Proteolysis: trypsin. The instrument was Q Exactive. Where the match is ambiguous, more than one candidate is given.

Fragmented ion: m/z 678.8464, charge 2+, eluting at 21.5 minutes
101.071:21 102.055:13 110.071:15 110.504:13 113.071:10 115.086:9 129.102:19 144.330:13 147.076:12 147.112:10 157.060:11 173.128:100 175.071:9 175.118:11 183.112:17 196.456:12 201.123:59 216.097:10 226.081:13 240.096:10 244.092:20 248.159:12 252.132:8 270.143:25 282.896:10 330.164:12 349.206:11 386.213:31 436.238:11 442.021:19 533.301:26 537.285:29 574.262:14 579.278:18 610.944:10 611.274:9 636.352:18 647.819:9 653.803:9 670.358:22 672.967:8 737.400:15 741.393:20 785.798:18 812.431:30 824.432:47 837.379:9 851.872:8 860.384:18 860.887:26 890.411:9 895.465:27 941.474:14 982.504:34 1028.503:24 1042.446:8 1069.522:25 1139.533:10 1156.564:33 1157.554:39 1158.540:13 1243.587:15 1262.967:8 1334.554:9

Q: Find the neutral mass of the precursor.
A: Using (m/z − 1.00728) × 2, the mass is 1355.678 Da.

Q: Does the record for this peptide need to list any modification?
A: No modification to report.

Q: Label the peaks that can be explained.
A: 147.112 y1 +K, 248.159 y2 +T, 349.206 y3 +T, 436.238 y4 +S, 537.285 y5 +T, 636.352 y6 +V, 737.400 y7 +T, 824.432 y8 +S, 895.465 y9 +A, 982.504 y10 +S, 1069.522 y11 +S, 1156.564 y12 +S, 1243.587 y13 +S, 201.123 b2 +LS, 129.102 y1-H2O, 1139.533 y12-NH3, 183.112 b2-H2O, 270.143 b3-H2O, 173.128 a2, 147.076 int. SS-CO, 157.060 int. SS-H2O, 175.071 int. SS

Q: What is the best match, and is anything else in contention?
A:
  LSSSSASTVTSTTK [0.99]

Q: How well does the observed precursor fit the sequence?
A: A theoretical m/z of 678.8463 puts the error at +0.2 ppm.

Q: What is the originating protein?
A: Keratin, type I cytoskeletal 13-like (LOC115575999, A0A671WEC4), residues 421 to 434.